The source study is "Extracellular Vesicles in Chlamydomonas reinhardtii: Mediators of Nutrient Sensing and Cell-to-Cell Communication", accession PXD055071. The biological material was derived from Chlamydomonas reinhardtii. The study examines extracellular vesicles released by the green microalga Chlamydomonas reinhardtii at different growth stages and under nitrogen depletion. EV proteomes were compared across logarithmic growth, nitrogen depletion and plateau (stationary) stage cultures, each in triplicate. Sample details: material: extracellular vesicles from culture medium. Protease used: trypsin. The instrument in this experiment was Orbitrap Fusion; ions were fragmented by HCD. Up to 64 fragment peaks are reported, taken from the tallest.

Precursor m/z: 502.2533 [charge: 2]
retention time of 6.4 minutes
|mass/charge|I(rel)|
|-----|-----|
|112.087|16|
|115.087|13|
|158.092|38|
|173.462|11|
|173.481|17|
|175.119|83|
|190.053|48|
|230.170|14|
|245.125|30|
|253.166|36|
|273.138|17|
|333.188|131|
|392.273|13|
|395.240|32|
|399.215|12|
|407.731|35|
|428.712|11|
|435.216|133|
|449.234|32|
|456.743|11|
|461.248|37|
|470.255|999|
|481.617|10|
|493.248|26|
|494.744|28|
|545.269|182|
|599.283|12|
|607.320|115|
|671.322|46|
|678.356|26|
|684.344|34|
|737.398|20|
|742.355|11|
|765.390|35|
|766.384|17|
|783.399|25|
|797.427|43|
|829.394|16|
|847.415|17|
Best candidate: [Acetyl]-M[Oxidation]LRPDASR
Match confidence: 99%
PTMs: acetylation on the N-terminus and oxidation on M1; Error: +0.4 ppm; Intensity explained: 81%; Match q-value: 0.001; Source protein: Importin subunit alpha (CHLRE_04g215850v5, A8J9Q1); Residues: 1-8; Species: Chlamydomonas reinhardtii
Peaks accounted for: 112.087 immonium R-NH3; 158.092 y1-NH3; 175.119 y1; 190.053 b1; 245.125 y2-NH3; 273.138 y5++; 333.188 y3; 395.240 b3-CH4SO; 399.215 y7-NH3++; 407.731 y7++; 470.255 prec-CH4SO++; 493.248 prec-H2O++; 545.269 y5; 607.320 b5-CH4SO; 671.322 b5; 678.356 b6-CH4SO; 684.344 y6-NH3; 742.355 b6; 765.390 b7-CH4SO; 797.427 y7-NH3; 829.394 b7